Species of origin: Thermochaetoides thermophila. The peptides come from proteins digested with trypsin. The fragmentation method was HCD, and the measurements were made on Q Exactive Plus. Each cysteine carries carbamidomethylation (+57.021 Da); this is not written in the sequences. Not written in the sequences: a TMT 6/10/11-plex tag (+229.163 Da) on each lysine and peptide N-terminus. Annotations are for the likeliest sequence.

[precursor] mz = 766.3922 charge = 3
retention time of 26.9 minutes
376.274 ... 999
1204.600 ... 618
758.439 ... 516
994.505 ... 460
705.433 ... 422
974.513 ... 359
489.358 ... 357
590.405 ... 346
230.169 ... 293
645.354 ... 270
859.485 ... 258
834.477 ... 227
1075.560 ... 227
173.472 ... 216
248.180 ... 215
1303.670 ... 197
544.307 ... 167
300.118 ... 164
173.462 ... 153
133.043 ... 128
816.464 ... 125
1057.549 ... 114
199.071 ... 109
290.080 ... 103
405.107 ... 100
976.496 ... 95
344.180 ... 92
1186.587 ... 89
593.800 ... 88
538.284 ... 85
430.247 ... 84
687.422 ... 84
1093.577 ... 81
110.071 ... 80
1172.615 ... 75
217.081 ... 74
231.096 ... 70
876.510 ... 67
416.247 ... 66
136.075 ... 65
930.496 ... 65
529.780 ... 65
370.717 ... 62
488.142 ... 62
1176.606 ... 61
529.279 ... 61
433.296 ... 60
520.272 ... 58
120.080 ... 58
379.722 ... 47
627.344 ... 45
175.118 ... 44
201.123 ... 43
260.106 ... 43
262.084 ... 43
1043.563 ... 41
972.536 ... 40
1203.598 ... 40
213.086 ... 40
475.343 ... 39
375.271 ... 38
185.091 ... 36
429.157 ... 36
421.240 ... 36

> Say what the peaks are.
y1 +K (376.274), y2 +I (489.358), y3 +T (590.405), y4 +D (705.433), y5 +E (834.477), y6 +C (994.505), y7 +V (1093.577), b1 +W (416.247), b2 +Q (544.307), b3 +T (645.354), b4 +I (758.439), b5 +T (859.485), b6 +D (974.513), b7 +T (1075.560), b8 +E (1204.600), b9 +V (1303.670), y4-H2O (687.422), y5-H2O (816.464), y6-H2O (976.496), y7-H2O++ (538.284), b3-H2O (627.344), b7-H2O (1057.549), b8-H2O (1186.587), a8 (1176.606), int. TD-H2O (199.071), int. TE-H2O (213.086), int. TD (217.081), int. TE (231.096), int. VC (260.106), int. CE-CO (262.084), int. CE (290.080), int. CED (405.107), immonium C(cam) (133.043), tag ion (230.169)

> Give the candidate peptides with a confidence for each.
WQTITDTEVCEDTIK (99%)

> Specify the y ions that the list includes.
y1, y2, y3, y4, y5, y6 and y7.